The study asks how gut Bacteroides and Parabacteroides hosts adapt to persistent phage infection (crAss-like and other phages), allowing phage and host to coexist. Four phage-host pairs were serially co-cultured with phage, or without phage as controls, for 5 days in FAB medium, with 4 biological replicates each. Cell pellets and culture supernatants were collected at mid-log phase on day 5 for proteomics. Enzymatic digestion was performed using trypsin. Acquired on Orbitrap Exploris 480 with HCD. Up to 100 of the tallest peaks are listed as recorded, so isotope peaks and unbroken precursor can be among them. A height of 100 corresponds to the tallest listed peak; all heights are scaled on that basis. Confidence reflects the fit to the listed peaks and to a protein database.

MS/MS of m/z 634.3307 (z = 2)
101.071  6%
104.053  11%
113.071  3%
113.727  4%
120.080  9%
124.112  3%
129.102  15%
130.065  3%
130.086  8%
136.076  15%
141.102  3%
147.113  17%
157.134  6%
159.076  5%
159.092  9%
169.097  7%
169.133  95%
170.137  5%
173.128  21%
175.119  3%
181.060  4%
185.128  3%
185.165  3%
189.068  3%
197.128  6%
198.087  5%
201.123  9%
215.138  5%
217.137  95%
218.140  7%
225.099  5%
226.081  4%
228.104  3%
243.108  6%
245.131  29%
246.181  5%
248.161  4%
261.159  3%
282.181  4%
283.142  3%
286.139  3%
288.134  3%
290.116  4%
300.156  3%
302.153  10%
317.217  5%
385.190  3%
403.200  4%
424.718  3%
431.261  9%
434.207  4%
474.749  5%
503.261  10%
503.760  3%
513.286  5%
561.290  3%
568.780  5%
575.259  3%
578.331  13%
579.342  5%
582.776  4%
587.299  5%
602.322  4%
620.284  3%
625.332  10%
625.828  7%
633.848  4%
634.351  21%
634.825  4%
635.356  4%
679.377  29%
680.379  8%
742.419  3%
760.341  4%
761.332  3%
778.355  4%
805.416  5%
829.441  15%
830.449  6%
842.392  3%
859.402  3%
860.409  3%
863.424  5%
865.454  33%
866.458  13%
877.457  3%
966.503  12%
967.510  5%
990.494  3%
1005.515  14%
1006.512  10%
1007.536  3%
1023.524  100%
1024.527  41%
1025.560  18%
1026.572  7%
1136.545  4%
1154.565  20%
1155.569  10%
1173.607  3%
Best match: LMGTWTFNAVK
Reliability: 99%
PTMs: none | Elemental formula: C59H90N14O15S | Monoisotopic mass: 1266.6431 Da
Matched peaks: 147.113 = y1; 246.181 = y2; 317.217 = y3; 431.261 = y4; 578.331 = y5; 679.377 = y6; 865.454 = y7; 966.503 = y8; 1023.524 = y9; 1154.565 = y10; 245.131 = b2; 302.153 = b3; 403.200 = b4; 129.102 = y1-H2O; 130.086 = y1-NH3; 424.718 = y7-NH3²⁺; 474.749 = y8-H2O²⁺; 1005.515 = y9-H2O; 503.261 = y9-H2O²⁺; 1136.545 = y10-H2O; 568.780 = y10-H2O²⁺; 385.190 = b4-H2O; 217.137 = a2; 159.076 = int. GT; 189.068 = int. MG; 288.134 = int. TW; 290.116 = int. MGT; 104.053 = immonium M; 120.080 = immonium F; 159.092 = immonium W; 218.140 = a2 13C; 503.760 = y9-H2O²⁺ 13C; 680.379 = y6 13C; 866.458 = y7 13C; 967.510 = y8 13C; 1006.512 = y9-H2O 13C; 1024.527 = y9 13C; 1155.569 = y10 13C